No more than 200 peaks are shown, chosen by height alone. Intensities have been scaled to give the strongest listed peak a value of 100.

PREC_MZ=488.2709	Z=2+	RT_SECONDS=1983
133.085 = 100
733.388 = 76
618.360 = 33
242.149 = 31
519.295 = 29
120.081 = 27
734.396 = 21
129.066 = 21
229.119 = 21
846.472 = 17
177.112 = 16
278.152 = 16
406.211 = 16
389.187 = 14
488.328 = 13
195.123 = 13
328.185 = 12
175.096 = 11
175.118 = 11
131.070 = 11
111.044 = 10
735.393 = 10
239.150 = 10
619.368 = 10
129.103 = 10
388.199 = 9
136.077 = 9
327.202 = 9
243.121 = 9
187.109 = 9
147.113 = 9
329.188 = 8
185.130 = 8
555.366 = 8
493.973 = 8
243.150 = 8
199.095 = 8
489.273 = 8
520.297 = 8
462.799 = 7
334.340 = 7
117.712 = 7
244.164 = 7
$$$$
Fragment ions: 129.103 y1-H2O+, 147.113 y1+, 242.149 internal-LGA, 243.150 b2+, 278.152 y2+, 328.185 internal-DVL, 388.199 y4-H2O+, 389.187 y4-NH3+, 406.211 y4+, 519.295 y5+, 520.297 y5+ iso1, 618.360 y6+, 619.368 y6+ iso1, 733.388 y7+, 734.396 y7+ iso1, 735.393 y7+ iso2
Potential peptides:
  NKDVLGAMK (good, 90%)
Modifications: none | Chemical formula: C41H74N12O13S | Precursor error: +5.5 ppm | Explained intensity: 44% | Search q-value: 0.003 | Measured neutral mass: 974.527 Da | Order taken from the database: N1-K2, G6-A7

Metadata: Proteolysis: trypsin. Fragmentation was carried out by HCD, with Orbitrap Exploris 240 as the instrument.